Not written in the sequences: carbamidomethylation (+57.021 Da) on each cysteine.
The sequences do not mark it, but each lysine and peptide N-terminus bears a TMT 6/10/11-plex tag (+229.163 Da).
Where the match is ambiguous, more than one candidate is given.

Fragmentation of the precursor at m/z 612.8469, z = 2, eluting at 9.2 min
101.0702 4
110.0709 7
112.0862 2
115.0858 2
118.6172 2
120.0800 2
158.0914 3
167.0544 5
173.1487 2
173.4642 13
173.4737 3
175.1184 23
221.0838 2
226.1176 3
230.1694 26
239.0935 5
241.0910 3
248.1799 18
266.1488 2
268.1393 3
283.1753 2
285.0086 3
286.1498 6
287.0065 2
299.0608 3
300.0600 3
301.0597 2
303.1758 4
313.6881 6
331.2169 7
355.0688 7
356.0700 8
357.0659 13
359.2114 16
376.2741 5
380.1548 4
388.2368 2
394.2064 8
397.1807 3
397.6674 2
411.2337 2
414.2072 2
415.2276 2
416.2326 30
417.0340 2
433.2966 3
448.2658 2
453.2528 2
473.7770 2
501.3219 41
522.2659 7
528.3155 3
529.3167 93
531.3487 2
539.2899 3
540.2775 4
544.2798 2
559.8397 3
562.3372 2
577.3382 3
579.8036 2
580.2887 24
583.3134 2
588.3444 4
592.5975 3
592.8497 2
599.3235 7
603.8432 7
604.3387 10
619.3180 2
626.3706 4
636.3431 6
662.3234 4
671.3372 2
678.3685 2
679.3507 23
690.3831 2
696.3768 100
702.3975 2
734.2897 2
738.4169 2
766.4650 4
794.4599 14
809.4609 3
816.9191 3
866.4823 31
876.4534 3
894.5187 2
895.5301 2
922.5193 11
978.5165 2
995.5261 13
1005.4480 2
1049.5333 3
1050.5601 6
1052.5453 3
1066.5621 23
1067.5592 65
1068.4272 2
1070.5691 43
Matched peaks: 175.12: y1+ +R, 303.18: y2+ +Q, 599.32: y5+ +PAQ, 696.38: y6+ +P, 809.46: y7+ +I, 866.48: y8+ +G, 359.21: b1+ +E, 416.23: b2+ +G, 529.32: b3+ +I, 626.37: b4+ +P, 794.46: b6+ +PA, 922.52: b7+ +Q, 158.09: y1-NH3+, 286.15: y2-NH3+, 414.21: y3-NH3+, 679.35: y6-NH3+, 331.22: a1+, 388.24: a2+, 501.32: a3+, 766.47: a6+, 894.52: a7+, 603.84: parent-H2O++, 604.34: parent-NH3++, 266.15: PPA internal, 394.21: PPAQ internal, 522.27: PPAQQ internal, 101.07: immonium Q, 112.09: immonium R-NH3, 230.17: cleaved tag
Best hit: EGIPPAQQR
Confidence in the match: 0.99
Theoretical neutral mass: 1223.6825 Da; Mass error: -2.7 ppm; Explained intensity: 55%; Backbone bonds with an ion: 7 of 8; Residues the ladder does not order: P5-A6

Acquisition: The material is from Thermochaetoides thermophila. The digest was prepared with trypsin. The peptide ions were fragmented by HCD; the mass spectrometer was Q Exactive Plus.